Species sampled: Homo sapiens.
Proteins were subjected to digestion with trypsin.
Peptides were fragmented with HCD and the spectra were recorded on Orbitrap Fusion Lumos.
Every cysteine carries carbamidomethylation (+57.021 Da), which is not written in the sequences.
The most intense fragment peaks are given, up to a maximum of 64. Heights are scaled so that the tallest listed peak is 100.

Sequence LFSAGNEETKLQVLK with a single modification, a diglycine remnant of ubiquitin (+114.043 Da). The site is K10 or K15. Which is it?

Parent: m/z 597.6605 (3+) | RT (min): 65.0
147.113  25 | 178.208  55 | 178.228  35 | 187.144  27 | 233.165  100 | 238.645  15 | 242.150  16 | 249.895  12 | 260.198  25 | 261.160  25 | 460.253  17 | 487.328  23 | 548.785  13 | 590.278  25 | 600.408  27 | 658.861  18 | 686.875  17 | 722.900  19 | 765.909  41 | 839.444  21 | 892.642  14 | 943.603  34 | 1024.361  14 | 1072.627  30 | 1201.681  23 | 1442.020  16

Localized to K10: LFSAGNEETK[GG]LQVLK. Placement on K10 fits y1 at 147.113, y2 at 260.198 and y5 at 600.408; placement on K15 does not.

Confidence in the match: 99%
Labelled peaks: 147.11: y1, 233.17: a2, 242.15: LQ internal, 260.20: y2, 261.16: b2, 487.33: y4, 600.41: y5, 686.88: y11++, 765.91: y13++, 839.44: y14++, 943.60: y7, 1072.63: y8, 1201.68: y9